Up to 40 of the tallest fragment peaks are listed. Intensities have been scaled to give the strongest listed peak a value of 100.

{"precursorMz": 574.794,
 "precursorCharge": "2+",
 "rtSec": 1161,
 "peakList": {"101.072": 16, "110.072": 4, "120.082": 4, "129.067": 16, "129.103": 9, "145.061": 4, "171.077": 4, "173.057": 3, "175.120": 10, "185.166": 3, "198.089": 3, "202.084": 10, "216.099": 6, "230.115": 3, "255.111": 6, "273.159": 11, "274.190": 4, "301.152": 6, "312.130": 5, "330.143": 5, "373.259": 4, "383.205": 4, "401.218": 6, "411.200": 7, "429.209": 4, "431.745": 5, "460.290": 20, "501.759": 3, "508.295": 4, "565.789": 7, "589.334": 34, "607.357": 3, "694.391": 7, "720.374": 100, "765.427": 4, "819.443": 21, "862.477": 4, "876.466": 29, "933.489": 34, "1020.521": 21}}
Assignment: GASGGVMESVVR
Match probability: 99%
Alternative assignments: -
Modifications: none
Calculated mass: 1147.5656 Da
Explained intensity: 84%
Cleavages seen: 10 of 11
Specificity: one end was not made by the enzyme
Peak annotations: 175.120 [y1], 274.190 [y2], 373.259 [y3], 460.290 [y4], 589.334 [y5], 720.374 [y6], 819.443 [y7], 876.466 [y8], 933.489 [y9], 1020.521 [y10], 129.067 [b2], 216.099 [b3], 330.143 [b5], 429.209 [b6], 401.218 [y7-H2O++], 501.759 [y10-H2O++], 198.089 [b3-H2O], 255.111 [b4-H2O], 312.130 [b5-H2O], 411.200 [b6-H2O], 101.072 [a2], 565.789 [parent-H2O++], 145.061 [int SG], 202.084 [int SGG], 301.152 [int SGGV]

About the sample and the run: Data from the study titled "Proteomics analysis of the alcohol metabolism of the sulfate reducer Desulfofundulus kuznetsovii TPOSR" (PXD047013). The biological source of the sample is Desulfofundulus sp. TPOSR. Experimental condition: strain: TPOSR (DSM 110707); genome: GCF_011393055.1; material: cells; time: mid-exponential phase. Peptides were produced with trypsin as the protease. Precursors were fragmented using HCD; instrument: Orbitrap Exploris 480.